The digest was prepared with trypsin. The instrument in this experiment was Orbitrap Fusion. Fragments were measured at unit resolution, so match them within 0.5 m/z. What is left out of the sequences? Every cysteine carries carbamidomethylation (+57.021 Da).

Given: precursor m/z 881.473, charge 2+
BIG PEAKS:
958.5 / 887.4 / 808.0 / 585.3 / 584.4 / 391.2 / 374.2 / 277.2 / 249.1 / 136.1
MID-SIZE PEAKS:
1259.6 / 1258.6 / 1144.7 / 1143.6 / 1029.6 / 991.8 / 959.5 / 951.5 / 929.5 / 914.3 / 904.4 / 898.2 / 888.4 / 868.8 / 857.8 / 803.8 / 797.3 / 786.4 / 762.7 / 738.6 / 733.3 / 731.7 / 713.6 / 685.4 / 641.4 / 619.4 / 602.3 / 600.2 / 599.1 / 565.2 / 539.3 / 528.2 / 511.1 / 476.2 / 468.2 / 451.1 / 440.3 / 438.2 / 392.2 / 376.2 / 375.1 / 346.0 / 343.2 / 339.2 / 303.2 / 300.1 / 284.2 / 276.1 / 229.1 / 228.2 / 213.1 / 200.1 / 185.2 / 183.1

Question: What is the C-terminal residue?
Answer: Lysine, K.

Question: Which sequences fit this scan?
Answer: YINLDNAATTTPLAGVK (near certain)

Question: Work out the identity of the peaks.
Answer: 228.2 [y2-H2O]; 249.1 [a2]; 277.2 [b2]; 303.2 [y3]; 374.2 [y4]; 375.1 [y4 isotope]; 391.2 [b3]; 392.2 [b3 isotope]; 476.2 [a4]; 584.4 [y6]; 585.3 [y6 isotope]; 602.3 [b5-NH3]; 619.4 [b5]; 685.4 [y7]; 733.3 [b6]; 786.4 [y8]; 887.4 [y9]; 888.4 [y9 isotope]; 958.5 [y10]; 959.5 [y10 isotope]; 1029.6 [y11]; 1143.6 [y12]; 1258.6 [y13]; 1259.6 [y13 isotope]

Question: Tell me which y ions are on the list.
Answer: y3, y4, y6, y7, y8, y9, y10, y11, y12 and y13.

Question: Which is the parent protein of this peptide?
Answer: Aminotransferase, class V (Tery_0201, Q119Y4), residues 35 to 51.

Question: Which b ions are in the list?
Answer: b2, b3, b5 and b6.

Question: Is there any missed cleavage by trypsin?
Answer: Zero missed sites.